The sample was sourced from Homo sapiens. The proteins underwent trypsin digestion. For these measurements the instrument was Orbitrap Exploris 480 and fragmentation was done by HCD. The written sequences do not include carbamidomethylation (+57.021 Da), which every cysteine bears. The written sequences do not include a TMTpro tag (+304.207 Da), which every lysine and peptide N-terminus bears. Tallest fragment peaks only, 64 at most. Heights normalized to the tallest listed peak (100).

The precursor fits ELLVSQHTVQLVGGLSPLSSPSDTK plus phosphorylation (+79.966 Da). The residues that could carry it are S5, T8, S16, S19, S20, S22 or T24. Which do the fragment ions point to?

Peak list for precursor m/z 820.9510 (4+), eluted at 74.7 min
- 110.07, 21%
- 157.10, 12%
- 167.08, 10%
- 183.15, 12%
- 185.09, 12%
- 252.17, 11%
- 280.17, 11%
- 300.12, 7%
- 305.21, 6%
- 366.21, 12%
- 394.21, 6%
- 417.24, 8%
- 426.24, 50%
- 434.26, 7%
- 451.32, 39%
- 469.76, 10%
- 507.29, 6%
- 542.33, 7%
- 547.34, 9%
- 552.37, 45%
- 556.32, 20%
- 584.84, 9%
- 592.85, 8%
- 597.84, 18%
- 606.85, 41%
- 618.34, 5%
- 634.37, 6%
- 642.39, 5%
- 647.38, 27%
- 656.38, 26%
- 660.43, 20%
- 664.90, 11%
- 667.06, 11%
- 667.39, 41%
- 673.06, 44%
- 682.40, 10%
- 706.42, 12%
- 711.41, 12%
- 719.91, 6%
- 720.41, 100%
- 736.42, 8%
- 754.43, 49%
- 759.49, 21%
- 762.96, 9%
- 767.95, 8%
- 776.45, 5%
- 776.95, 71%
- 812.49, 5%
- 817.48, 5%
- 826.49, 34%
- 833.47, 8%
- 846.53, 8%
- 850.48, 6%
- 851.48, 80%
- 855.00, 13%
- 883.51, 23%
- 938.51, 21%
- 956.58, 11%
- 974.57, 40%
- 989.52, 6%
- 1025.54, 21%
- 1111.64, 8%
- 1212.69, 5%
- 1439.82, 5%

The modification sits at S16, so the peptide is ELLVSQHTVQLVGGLS[+79.9663]PLSSPSDTK. The ion evidence from y9^2 at 618.34 and y7 at 1025.54 matches a modified S16 and not a modification on S19. Modification at S16 explains y6^2 at 469.76, y6 at 938.51 and y7 at 1025.54; modification at S20 does not. With the modification on S16 there is a fit to y5^2 at 426.24, y4 at 754.43 and y5 at 851.48; with it on S22 there is not.

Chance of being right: 0.99
Ion assignments:
| m/z | ion |
|---|---|
| 110.07 | H immonium |
| 157.10 | int(VG) |
| 167.08 | int(SP-18) |
| 185.09 | int(SP) |
| 300.12 | int(PSD) |
| 305.21 | whole tag |
| 417.24 | y5-18^2 |
| 426.24 | y5^2 |
| 434.26 | b1 |
| 451.32 | y1 |
| 469.76 | y6^2 |
| 547.34 | b2 |
| 552.37 | y2 |
| 556.32 | b7^2 |
| 597.84 | b8-18^2 |
| 606.85 | b8^2 |
| 618.34 | y9^2 |
| 647.38 | b9-18^2 |
| 656.38 | b9^2 |
| 660.43 | b3 |
| 667.39 | y3 |
| 711.41 | b10-18^2 |
| 720.41 | b10^2 |
| 736.42 | y4-18 |
| 754.43 | y4 |
| 759.49 | b4 |
| 767.95 | b11-18^2 |
| 776.95 | b11^2 |
| 817.48 | b12-18^2 |
| 826.49 | b12^2 |
| 833.47 | y5-18 |
| 846.53 | b5 |
| 851.48 | y5 |
| 855.00 | b13^2 |
| 883.51 | b14^2 |
| 938.51 | y6 |
| 956.58 | b6-18 |
| 1025.54 | y7 |
| 1111.64 | b7 |
| 1212.69 | b8 |
| 1439.82 | b10 |